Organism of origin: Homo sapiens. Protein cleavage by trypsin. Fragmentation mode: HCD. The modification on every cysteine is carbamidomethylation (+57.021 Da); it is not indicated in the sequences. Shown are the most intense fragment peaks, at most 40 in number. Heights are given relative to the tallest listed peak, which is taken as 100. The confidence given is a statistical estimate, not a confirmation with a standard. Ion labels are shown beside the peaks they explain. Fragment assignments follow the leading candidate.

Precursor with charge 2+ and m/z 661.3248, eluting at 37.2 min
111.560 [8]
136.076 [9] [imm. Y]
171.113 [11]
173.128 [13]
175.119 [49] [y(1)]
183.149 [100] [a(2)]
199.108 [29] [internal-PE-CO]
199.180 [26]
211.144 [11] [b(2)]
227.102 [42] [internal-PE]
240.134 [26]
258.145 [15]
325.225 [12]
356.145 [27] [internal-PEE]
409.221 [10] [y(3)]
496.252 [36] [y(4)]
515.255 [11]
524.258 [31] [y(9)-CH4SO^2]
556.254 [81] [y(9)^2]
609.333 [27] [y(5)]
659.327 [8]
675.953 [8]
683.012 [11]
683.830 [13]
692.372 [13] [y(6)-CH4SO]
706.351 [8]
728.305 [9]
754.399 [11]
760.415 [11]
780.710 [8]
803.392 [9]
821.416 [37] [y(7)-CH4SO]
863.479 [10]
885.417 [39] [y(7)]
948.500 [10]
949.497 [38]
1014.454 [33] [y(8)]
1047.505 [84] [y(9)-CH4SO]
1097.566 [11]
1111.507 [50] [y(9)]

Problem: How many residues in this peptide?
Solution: 11 amino acid residues.

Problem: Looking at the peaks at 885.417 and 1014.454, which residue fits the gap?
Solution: Observed difference: 129.037. Matching residue: glutamate (E). Residue mass: 129.043.

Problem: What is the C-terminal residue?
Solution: R (arginine).

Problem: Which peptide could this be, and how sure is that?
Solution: PLPEEM(ox)LSYAR
Estimated confidence: 99%

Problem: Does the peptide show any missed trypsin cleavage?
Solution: Missed cleavages: none.

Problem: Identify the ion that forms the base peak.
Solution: At m/z 183.149: a(2), corresponding to the first 2 residues (PL), charge 1+, minus CO.

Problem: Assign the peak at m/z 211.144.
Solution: Peak at m/z 211.144, assigned b(2): the first 2 residues (PL), charge 1+.